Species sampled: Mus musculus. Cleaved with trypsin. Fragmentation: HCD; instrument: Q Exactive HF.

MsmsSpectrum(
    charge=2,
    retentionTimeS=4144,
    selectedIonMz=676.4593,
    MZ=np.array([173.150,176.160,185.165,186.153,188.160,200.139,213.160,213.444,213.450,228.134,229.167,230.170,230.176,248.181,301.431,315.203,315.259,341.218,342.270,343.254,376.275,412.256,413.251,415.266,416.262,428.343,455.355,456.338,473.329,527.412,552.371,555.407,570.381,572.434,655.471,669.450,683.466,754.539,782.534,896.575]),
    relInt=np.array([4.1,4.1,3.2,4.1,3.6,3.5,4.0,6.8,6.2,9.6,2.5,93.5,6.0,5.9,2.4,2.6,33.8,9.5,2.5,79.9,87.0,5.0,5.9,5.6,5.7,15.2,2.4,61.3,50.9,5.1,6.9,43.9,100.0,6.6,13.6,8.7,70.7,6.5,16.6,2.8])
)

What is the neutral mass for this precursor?
The neutral mass is 1350.904 Da, from (m/z − 1.00728) × 2.

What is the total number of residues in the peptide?
8 residues in total.

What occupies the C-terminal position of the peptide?
Residue: lysine (K).

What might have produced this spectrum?
* [TMT6plex]-LIVQVPPK[TMT6plex] (99%)

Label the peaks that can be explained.
y(1) +K[TMT6plex] = 376.275; y(2) +P = 473.329; y(3) +P = 570.381; y(4) +V = 669.450; y(6) +VQ = 896.575; b(1) +[TMT6plex]-L = 343.254; b(2) +I = 456.338; b(3) +V = 555.407; b(4) +Q = 683.466; b(5) +V = 782.534; y(3)-H2O = 552.371; a(1) = 315.259; a(2) = 428.343; a(3) = 527.412; a(4) = 655.471; a(5) = 754.539; int(IV-CO) = 185.165; int(VQ-CO) = 200.139; int(IV) = 213.160; int(VQ) = 228.134; int(IVQ) = 341.218; intact tag = 230.170

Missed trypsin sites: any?
The peptide contains none.